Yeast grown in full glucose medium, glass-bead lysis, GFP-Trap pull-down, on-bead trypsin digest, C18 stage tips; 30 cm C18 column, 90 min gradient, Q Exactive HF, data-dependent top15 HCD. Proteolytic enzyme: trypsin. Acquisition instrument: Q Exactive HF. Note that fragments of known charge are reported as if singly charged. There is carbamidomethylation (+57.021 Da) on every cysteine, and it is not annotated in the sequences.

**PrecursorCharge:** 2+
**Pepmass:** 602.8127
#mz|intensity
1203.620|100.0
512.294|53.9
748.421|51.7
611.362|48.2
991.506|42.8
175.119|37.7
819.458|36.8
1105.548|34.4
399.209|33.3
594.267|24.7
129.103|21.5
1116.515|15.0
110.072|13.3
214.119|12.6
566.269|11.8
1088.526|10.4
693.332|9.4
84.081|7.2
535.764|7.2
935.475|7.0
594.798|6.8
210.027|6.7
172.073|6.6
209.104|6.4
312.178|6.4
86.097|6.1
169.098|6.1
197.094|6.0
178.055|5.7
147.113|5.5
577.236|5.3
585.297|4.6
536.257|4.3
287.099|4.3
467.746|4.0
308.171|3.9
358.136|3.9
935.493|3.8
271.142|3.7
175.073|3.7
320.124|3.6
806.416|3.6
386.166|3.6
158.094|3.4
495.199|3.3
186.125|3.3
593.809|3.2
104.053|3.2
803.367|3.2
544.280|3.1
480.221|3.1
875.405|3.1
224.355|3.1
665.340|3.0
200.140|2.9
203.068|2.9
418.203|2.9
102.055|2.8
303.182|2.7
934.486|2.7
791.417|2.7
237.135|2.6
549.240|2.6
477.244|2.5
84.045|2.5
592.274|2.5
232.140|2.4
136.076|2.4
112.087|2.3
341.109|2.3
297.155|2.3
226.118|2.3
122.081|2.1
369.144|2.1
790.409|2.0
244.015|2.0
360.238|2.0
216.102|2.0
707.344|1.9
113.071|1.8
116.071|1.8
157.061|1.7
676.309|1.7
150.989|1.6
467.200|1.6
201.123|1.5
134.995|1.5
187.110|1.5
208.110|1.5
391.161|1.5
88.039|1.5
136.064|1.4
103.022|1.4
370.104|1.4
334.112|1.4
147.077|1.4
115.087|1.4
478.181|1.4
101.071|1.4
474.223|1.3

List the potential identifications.
VNGDAHVISHR, 99%

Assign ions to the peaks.
512.294 = y4+, 748.421 = y6+, 611.362 = y5+, 991.506 = y9+, 175.119 = y1+, 819.458 = y7+, 1105.548 = y10+, 399.209 = y3+, 594.267 = b6+, 110.072 = imm. H, 214.119 = b2+, 566.269 = a6+, 1088.526 = y10-NH3+, 693.332 = b7+, 172.073 = int. NG, 209.104 = int. AH, 312.178 = y2+, 86.097 = imm. L/I, 197.094 = b2-NH3+, 577.236 = b6-NH3+, 287.099 = int. NGD, 467.746 = y8++, 308.171 = int. AHV, 358.136 = int. NGDA, 271.142 = b3+, 806.416 = b8+, 386.166 = b4+, 158.094 = y1-NH3+, 186.125 = a2+, 593.809 = precursor-H2O++, 665.340 = a7+, 934.486 = y8+, 237.135 = int. HV, 112.087 = imm. R-NH3, 369.144 = b4-NH3+, 676.309 = b7-NH3+, 201.123 = int. IS, 88.039 = imm. D

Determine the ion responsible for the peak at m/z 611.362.
What appears at m/z 611.362 is y5+, namely the last 5 residues (VISHR), charge 1+.

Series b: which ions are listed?
b2, b3, b4, b6, b7 and b8.

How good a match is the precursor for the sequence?
Calc. m/z 602.8127, error 0.0 ppm.

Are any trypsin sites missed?
None.